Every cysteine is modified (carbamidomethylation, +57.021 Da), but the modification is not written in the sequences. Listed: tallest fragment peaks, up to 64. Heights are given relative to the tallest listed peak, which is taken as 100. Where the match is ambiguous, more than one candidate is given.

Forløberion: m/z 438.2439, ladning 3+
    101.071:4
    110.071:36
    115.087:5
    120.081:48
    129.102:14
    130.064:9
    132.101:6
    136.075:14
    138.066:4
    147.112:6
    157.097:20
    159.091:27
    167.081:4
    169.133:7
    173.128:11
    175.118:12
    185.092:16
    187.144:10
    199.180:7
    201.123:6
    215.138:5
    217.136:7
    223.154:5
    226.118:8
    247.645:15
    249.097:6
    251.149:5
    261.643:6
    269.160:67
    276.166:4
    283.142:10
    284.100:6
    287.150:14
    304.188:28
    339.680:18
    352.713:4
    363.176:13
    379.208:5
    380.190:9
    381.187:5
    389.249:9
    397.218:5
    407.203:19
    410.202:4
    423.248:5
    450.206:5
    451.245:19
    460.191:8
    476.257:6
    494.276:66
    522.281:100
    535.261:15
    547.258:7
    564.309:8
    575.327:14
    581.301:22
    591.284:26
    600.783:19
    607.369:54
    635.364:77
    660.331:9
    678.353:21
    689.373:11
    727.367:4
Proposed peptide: FRFALPSPQHI [99%]
Modified residues: none
Calculated monoisotopic mass: 1311.7088 Da
Precursor error: +0.8 ppm
Matched intensity: 58%
Bonds covered: 7 of 10
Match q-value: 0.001
Protein: NADH-cytochrome b5 reductase 3 (CYB5R3, P00387)
Position in protein: 60-70
Residues whose order the peaks leave open: F1-F3, S7-P8
Annotated peaks:
101.071	Imm-Q
110.071	Imm-H
120.081	Imm-F
132.101	y1
157.097	int PS-CO
167.081	int PS-H2O
185.092	int PS
226.118	int PQ
251.149	y2-H2O
261.643	b4++
269.160	y2
287.150	b2-NH3
339.680	y6++
363.176	int PQH
379.208	y3-H2O
380.190	y3-NH3
397.218	y3
410.202	int PSPQ
423.248	a3
450.206	int SPQH
451.245	b3
476.257	y4-H2O
522.281	b4
547.258	int PSPQH
581.301	y5
607.369	a5
635.364	b5
678.353	y6

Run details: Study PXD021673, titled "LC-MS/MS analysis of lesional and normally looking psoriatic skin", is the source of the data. The origin of the sample is Homo sapiens. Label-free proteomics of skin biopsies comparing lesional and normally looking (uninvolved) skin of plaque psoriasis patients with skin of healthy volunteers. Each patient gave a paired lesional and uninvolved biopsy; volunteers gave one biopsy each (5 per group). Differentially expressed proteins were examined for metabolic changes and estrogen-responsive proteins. Experimental condition: material: healthy skin; clinical group: healthy volunteer. Proteolysis: trypsin. Fragmentation was carried out by HCD, with Q Exactive as the instrument.